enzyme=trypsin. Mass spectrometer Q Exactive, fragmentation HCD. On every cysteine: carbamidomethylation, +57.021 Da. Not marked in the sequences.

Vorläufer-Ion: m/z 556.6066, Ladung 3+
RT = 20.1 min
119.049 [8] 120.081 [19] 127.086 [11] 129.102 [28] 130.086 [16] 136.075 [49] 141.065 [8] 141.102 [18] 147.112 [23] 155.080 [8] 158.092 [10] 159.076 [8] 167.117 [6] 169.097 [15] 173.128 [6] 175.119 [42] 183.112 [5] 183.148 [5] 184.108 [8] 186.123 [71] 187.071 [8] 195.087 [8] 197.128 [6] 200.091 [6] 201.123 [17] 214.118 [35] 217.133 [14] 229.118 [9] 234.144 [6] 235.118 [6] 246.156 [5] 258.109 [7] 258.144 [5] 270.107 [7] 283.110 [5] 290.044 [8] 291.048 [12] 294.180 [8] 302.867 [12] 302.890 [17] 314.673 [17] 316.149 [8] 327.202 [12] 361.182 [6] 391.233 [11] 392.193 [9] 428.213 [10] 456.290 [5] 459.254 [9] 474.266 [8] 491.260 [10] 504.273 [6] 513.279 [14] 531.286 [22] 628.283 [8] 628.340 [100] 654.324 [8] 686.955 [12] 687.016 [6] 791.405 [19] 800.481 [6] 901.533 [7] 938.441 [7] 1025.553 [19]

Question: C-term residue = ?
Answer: That is arginine (R).

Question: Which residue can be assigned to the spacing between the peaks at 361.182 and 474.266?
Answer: It works out to 113.084, which fits leucine or isoleucine (L/I) (residue mass 113.084).

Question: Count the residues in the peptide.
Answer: Peptide length = 16 residues.

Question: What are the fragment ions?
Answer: y1 +R 175.119 | y3 +AD 361.182 | y4 +I 474.266 | y5 +G 531.286 | y6 +P 628.340 | y6(2+) 314.673 | y7 +Y 791.405 | y8 +M[+15.9949] 938.441 | b2 +NV 214.118 | b3 +L 327.202 | y1-NH3 158.092 | y5-H2O 513.279 | a2 186.123 | int PG-CO 127.086 | int GT-H2O 141.065 | int PG 155.080 | int GT 159.076 | int LS-CO 173.128 | int LS-H2O 183.112 | int AD 187.071 | int LS 201.123 | int LSG 258.144 | imm. Y 136.075

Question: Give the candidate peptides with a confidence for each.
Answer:
1) NVLSGGTTM[+15.9949]YPGIADR (confident)